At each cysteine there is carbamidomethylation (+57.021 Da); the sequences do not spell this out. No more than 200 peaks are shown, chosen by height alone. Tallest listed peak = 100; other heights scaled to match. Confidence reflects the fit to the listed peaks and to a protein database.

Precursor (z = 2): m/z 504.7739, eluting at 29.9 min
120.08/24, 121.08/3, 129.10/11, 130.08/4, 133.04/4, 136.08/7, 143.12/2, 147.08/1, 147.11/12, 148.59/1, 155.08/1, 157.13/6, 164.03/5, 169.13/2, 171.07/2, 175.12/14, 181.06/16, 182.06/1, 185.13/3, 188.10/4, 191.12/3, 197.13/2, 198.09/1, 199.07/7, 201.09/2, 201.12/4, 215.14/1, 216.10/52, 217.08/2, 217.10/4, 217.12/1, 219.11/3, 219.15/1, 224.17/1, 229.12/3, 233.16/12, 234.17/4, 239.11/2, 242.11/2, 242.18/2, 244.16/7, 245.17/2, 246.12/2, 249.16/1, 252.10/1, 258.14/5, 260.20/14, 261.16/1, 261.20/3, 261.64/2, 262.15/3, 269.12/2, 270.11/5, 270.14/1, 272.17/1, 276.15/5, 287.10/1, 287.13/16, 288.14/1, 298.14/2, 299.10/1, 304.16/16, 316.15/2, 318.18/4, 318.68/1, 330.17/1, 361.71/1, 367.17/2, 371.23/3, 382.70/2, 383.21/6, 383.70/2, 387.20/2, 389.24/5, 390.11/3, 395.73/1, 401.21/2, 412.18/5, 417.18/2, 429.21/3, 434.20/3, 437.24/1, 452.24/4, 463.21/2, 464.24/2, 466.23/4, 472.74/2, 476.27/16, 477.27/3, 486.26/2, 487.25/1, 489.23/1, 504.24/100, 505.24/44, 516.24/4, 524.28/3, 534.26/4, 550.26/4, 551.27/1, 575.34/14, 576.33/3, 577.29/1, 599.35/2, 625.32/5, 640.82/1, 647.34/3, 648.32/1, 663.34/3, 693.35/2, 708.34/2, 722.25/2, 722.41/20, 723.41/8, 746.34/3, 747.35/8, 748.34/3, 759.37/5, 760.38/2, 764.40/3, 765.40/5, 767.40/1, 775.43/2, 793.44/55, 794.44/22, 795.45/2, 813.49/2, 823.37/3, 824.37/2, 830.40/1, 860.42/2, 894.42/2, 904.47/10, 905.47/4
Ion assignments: 147.11 -> y1 +K, 260.20 -> y2 +L, 389.24 -> y3 +E, 476.27 -> y4 +S, 575.34 -> y5 +V, 722.41 -> y6 +F, 793.44 -> y7 +A, 216.10 -> b2 +SQ, 287.13 -> b3 +A, 434.20 -> b4 +F, 129.10 -> y1-H2O, 130.08 -> y1-NH3, 242.18 -> y2-H2O, 371.23 -> y3-H2O, 775.43 -> y7-H2O, 904.47 -> y8-NH3, 452.24 -> y8-H2O^2+, 198.09 -> b2-H2O, 199.07 -> b2-NH3, 269.12 -> b3-H2O, 270.11 -> b3-NH3, 417.18 -> b4-NH3, 188.10 -> a2, 191.12 -> internal AF-CO, 219.11 -> internal AF, 298.14 -> internal VSE-H2O, 316.15 -> internal VSE, 318.18 -> internal AFV, 330.17 -> internal SEL, 120.08 -> F immonium, 121.08 -> F immonium isotope, 217.10 -> b2 isotope, 261.20 -> y2 isotope, 288.14 -> b3 isotope, 723.41 -> y6 isotope, 794.44 -> y7 isotope, 795.45 -> y7 2nd isotope, 905.47 -> y8-NH3 isotope
Ranked matches:
- SQAFVSELK [0.99]
Precursor mass error: +4.4 ppm
Bonds covered: 7 of 8
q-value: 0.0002
Species: Caenorhabditis elegans
Stretches of unproven order: S1-Q2

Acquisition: The sample was obtained from Caenorhabditis elegans. Recorded for this sample: material: embryos; treatment: heat stress (26 °C); extract: GFP-Trap immunoprecipitation. The digest was prepared with trypsin. Tandem mass spectra were obtained on Orbitrap Exploris 480 by means of HCD fragmentation.